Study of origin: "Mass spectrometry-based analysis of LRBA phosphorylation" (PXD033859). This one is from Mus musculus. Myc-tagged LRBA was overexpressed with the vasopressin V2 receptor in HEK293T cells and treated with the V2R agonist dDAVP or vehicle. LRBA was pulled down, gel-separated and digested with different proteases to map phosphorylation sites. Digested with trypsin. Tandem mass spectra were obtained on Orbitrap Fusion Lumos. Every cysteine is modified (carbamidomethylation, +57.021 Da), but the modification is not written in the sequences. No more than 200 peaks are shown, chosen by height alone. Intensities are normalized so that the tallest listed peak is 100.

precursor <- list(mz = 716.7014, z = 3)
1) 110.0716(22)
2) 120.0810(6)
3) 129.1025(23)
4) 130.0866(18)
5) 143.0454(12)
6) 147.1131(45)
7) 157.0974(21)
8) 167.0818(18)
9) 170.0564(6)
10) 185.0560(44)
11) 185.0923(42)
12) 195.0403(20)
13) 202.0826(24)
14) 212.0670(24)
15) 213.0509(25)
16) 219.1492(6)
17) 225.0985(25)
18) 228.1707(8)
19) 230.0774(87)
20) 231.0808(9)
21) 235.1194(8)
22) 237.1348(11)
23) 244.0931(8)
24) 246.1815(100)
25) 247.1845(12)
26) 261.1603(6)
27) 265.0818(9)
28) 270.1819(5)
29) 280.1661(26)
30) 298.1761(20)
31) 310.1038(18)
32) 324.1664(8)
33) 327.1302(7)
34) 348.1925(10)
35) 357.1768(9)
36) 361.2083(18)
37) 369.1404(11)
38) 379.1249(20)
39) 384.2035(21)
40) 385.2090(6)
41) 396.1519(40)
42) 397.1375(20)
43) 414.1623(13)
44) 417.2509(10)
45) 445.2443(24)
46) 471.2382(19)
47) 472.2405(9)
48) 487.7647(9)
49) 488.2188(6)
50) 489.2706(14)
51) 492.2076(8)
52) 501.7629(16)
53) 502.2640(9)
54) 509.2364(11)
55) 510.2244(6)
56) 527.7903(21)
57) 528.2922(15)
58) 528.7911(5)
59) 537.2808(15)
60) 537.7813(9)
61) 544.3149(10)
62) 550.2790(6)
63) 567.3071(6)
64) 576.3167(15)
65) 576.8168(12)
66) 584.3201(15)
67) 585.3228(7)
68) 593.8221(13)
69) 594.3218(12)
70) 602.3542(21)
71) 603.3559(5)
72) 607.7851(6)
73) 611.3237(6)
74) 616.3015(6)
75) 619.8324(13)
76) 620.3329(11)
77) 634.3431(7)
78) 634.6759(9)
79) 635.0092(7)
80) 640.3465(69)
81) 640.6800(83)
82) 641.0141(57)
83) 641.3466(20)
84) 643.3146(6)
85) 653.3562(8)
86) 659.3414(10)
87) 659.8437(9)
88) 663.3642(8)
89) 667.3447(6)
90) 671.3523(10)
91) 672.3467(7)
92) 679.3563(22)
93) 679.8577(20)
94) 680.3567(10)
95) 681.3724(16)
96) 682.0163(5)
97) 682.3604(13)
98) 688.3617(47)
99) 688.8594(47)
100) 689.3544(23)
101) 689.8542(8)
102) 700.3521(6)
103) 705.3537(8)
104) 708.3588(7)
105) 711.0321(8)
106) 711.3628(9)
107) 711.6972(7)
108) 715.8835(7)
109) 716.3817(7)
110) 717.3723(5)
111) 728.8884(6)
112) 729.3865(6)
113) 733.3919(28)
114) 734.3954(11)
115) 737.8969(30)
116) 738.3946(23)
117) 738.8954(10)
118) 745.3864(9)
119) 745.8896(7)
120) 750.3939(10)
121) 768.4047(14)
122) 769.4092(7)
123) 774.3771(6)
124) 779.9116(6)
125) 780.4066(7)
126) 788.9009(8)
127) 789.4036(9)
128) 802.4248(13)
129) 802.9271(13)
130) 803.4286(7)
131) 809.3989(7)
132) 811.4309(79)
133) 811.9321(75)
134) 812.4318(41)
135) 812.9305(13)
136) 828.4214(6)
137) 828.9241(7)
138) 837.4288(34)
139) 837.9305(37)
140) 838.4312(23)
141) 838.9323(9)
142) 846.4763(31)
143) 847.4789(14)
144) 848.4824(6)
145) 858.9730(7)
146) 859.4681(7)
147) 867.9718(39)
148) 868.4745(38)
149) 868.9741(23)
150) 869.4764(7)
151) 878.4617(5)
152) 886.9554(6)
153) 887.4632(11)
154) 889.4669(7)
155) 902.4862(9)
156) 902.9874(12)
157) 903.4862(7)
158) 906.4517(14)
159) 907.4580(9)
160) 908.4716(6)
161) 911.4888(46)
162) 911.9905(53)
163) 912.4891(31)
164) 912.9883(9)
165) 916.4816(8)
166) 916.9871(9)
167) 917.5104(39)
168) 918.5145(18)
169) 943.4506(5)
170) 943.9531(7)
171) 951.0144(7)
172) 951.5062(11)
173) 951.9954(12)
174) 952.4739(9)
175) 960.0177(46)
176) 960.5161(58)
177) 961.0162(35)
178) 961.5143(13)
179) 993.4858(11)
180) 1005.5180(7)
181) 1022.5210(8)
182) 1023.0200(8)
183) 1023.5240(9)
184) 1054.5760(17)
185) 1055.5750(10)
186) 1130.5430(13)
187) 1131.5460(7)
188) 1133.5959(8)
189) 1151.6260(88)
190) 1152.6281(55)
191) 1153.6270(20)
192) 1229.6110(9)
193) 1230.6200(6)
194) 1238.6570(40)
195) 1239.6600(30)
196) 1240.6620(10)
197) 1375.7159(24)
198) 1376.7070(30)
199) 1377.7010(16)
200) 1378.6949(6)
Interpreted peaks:
147.1131,y(1) +K
246.1815,y(2) +V
361.2083,y(3) +D
489.2706,y(4) +Q
602.3542,y(5) +L
733.3919,y(6) +M
846.4763,y(7) +L
917.5104,y(8) +A
1054.5760,y(9) +H
527.7903,y(9)++
1151.6260,y(10) +P
576.3167,y(10)++
1238.6570,y(11) +S
619.8324,y(11)++
1375.7159,y(12) +H
688.3617,y(12)++
737.8969,y(13)++ +V
811.4309,y(14)++ +F
867.9718,y(15)++ +I
911.4888,y(16)++ +S
960.0177,y(17)++ +P
640.3465,y(17)+++
230.0774,b(2) +DN
327.1302,b(3) +P
414.1623,b(4) +S
616.3015,b(11)++
708.3588,b(13)++ +AL
129.1025,y(1)-H2O
130.0866,y(1)-NH3
228.1707,y(2)-H2O
567.3071,y(10)-H2O++
611.3237,y(11)-NH3++
679.3563,y(12)-H2O++
728.8884,y(13)-H2O++
729.3865,y(13)-NH3++
802.4248,y(14)-H2O++
858.9730,y(15)-H2O++
902.4862,y(16)-H2O++
951.0144,y(17)-H2O++
951.5062,y(17)-NH3++
212.0670,b(2)-H2O
213.0509,b(2)-NH3
310.1038,b(3)-NH3
396.1519,b(4)-H2O
397.1375,b(4)-NH3
509.2364,b(5)-H2O
510.2244,b(5)-NH3
607.7851,b(11)-NH3++
943.4506,b(17)-NH3++
202.0826,a(2)
711.0321,precursor-NH3+++
157.0974,int PS-CO
167.0818,int PS-H2O
185.0923,int PS
225.0985,int HS
235.1194,int PH
237.1348,int VH
244.0931,int QD
261.1603,int IF
280.1661,int PSI-H2O
298.1761,int PSI
324.1664,int VHS
348.1925,int SIF
357.1768,int LQD
384.2035,int FVH
445.2443,int PSIF
471.2382,int FVHS
488.2188,int MLQD
544.3149,int PSIFV
550.2790,int PHALM
663.3642,int PHALML
681.3724,int PSIFVH
110.0716,H immonium
120.0810,F immonium
231.0808,b(2) M+1
247.1845,y(2) M+1
385.2090,int FVH M+1
472.2405,int FVHS M+1
528.2922,y(9)++ M+1
528.7911,y(9)++ M+2
576.8168,y(10)++ M+1
603.3559,y(5) M+1
620.3329,y(11)++ M+1
640.6800,y(17)+++ M+1
641.0141,y(17)+++ M+2
641.3466,y(17)+++ M+3
679.8577,y(12)-H2O++ M+1
680.3567,y(12)-H2O++ M+2
688.8594,y(12)++ M+1
711.3628,precursor-NH3+++ M+1
711.6972,precursor-NH3+++ M+2
734.3954,y(6) M+1
738.3946,y(13)++ M+1
738.8954,y(13)++ M+2
802.9271,y(14)-H2O++ M+1
803.4286,y(14)-H2O++ M+2
811.9321,y(14)++ M+1
812.4318,y(14)++ M+2
812.9305,y(14)++ M+3
847.4789,y(7) M+1
848.4824,y(7) M+2
859.4681,y(15)-H2O++ M+1
868.4745,y(15)++ M+1
868.9741,y(15)++ M+2
869.4764,y(15)++ M+3
902.9874,y(16)-H2O++ M+1
903.4862,y(16)-H2O++ M+2
911.9905,y(16)++ M+1
912.4891,y(16)++ M+2
912.9883,y(16)++ M+3
918.5145,y(8) M+1
943.9531,b(17)-NH3++ M+1
960.5161,y(17)++ M+1
961.0162,y(17)++ M+2
961.5143,y(17)++ M+3
1055.5750,y(9) M+1
1152.6281,y(10) M+1
1153.6270,y(10) M+2
1239.6600,y(11) M+1
1240.6620,y(11) M+2
What it could be:
#1 DNPSIFVHSPHALMLQDVK: 0.99
Modified residues: none | Bond coverage: 17 of 18 | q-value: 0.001 | Protein match: Lipopolysaccharide-responsive and beige-like anchor protein (Lrba, Q9ESE1) | Neutral mass: 2147.082 Da | Order not shown by the fragments: D1-N2